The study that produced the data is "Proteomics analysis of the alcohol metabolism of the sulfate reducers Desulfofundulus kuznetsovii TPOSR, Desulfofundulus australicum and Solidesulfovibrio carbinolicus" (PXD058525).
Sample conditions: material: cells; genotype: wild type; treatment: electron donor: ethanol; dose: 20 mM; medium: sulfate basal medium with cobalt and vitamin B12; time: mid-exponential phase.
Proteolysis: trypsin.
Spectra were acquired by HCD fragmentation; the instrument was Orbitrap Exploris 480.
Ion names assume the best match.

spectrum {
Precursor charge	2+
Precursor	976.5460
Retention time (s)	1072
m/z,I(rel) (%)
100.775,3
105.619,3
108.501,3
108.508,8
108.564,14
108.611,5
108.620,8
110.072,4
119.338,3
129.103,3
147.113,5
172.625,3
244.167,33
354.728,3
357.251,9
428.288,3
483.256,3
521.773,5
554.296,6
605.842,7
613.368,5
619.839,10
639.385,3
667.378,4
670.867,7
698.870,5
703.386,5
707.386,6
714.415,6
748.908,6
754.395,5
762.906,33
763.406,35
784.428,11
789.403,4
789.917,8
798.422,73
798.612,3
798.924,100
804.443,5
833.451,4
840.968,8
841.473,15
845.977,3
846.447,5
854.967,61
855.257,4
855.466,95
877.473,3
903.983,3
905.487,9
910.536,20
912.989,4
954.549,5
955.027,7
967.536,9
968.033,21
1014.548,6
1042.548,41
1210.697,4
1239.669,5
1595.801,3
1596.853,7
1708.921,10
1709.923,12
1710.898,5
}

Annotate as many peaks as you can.
147.113 is y1, 244.167 is y2, 357.251 is y3, 428.288 is y4, 613.368 is y6, 714.415 is y7, 910.536 is y9, 703.386 is b6, 804.443 is b7, 905.487 is b8, 1042.548 is b9, 521.773 is b9^2, 619.839 is b11^2, 698.870 is b13^2, 762.906 is b14^2, 798.422 is b15^2, 1708.921 is b16, 854.967 is b16^2, 129.103 is y1-H2O, 754.395 is b14-NH3^2, 789.403 is b15-H2O^2, 789.917 is b15-NH3^2, 846.447 is b16-NH3^2, 1014.548 is a9, 967.536 is p-H2O^2, 968.033 is p-NH3^2, 483.256 is PVTGQ internal, 554.296 is PVTGQA internal, 110.072 is H immonium, 763.406 is b14^2 isotope, 798.924 is b15^2 isotope, 855.466 is b16^2 isotope, 1709.923 is b16 isotope

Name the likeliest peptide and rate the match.
- RFTNALTTHPVTGQALPK (confidence 99%)

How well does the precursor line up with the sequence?
Calculation gives m/z 976.5392, hence an error of +6.9 ppm.